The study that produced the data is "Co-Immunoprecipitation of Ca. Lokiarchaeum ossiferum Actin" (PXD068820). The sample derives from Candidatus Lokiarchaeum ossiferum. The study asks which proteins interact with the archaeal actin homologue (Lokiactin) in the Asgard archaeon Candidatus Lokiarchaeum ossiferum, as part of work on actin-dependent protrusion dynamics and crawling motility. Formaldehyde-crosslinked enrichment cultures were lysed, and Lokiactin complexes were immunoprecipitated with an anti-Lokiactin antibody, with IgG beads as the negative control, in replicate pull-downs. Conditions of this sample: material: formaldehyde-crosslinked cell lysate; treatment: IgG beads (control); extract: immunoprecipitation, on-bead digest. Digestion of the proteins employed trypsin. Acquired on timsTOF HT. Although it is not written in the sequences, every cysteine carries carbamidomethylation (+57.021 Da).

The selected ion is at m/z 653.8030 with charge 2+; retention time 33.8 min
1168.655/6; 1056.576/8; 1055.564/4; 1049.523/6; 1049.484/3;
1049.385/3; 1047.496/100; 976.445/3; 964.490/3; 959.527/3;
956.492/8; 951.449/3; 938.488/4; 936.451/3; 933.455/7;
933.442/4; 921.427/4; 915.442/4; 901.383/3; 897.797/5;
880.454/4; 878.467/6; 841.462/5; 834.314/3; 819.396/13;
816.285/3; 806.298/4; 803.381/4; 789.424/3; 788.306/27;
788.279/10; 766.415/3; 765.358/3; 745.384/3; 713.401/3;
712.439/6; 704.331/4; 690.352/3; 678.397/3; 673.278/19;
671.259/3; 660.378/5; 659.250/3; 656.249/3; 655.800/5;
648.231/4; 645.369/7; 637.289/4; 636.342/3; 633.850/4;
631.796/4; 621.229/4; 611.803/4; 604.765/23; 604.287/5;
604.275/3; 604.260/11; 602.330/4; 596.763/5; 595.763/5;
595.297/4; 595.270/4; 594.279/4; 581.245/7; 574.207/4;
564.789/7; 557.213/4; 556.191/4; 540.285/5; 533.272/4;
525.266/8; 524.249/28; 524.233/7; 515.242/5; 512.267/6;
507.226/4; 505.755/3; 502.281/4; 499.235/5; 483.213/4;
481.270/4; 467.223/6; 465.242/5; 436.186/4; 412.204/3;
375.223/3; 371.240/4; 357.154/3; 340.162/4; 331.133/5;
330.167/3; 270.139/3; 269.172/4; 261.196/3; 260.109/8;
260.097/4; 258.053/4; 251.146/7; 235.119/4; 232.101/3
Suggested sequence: VCPMCNAVDIK (high, 98%)
Formula: C53H91N15O17S3
Precursor mass error: +2.7 ppm
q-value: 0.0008
Protein: Chromosome partition protein Smc (NEF87_004941, A0ABY6HYP9)
Location: 363-373
Organism: Candidatus Lokiarchaeum
Explained peaks: b2 (260.109); b3 (357.154); y3 (375.223); y9-H2O^2 (515.242); y9^2 (524.249); internal-PMCNA (574.207); y10-H2O^2 (595.270); y10-NH3^2 (595.763); y10^2 (604.260); b5 (648.231); internal-PMCNAV (673.278); b7-NH3 (816.285); y7 (819.396); y9 (1047.496)